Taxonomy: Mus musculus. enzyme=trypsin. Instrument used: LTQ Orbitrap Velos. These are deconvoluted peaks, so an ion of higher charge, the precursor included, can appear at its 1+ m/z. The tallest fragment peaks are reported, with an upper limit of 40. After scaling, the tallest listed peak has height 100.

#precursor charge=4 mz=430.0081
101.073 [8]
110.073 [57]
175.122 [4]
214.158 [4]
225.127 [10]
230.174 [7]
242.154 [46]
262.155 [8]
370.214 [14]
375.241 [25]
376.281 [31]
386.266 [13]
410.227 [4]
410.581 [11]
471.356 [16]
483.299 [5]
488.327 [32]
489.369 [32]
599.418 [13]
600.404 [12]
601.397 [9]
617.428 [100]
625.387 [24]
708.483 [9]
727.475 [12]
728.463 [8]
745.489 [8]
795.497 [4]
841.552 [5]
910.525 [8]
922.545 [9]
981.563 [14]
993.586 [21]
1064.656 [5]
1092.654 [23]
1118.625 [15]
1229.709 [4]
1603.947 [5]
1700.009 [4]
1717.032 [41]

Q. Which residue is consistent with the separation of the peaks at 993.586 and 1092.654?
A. Subtraction gives 99.068, which matches the residue mass of valine (V) (99.068).

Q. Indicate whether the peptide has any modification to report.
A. Yes. Modification entry: a TMT 6/10/11-plex tag on K2.

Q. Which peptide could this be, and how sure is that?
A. IK[+229.1629]QHADAVHLISR, near certain

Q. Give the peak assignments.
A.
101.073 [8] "imm Q"
110.073 [57] "imm H"
175.122 [4] "y1"
214.158 [4] "unknown"
225.127 [10] "unknown"
230.174 [7] "whole tag"
242.154 [46] "unknown"
262.155 [8] "y2"
370.214 [14] "unknown"
375.241 [25] "y3"
376.281 [31] "unknown"
386.266 [13] "unknown"
410.227 [4] "unknown"
410.581 [11] "unknown"
471.356 [16] "b2"
483.299 [5] "unknown"
488.327 [32] "y4"
489.369 [32] "unknown"
599.418 [13] "b3"
600.404 [12] "unknown"
601.397 [9] "unknown"
617.428 [100] "unknown"
625.387 [24] "y5"
708.483 [9] "unknown"
727.475 [12] "unknown"
728.463 [8] "unknown"
745.489 [8] "unknown"
795.497 [4] "y7"
841.552 [5] "unknown"
910.525 [8] "y8"
922.545 [9] "b6"
981.563 [14] "y9"
993.586 [21] "b7"
1064.656 [5] "a8"
1092.654 [23] "b8"
1118.625 [15] "y10"
1229.709 [4] "b9"
1603.947 [5] "y12"
1700.009 [4] "unknown"
1717.032 [41] "p"

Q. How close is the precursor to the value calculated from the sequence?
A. Calculated m/z 430.0072 implies an error of +2.0 ppm.

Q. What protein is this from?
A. Disintegrin and metalloproteinase domain-containing protein 23 (Adam23, Q9R1V7), residues 376 to 388.

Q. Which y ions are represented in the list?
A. y1, y2, y3, y4, y5, y7, y8, y9, y10 and y12.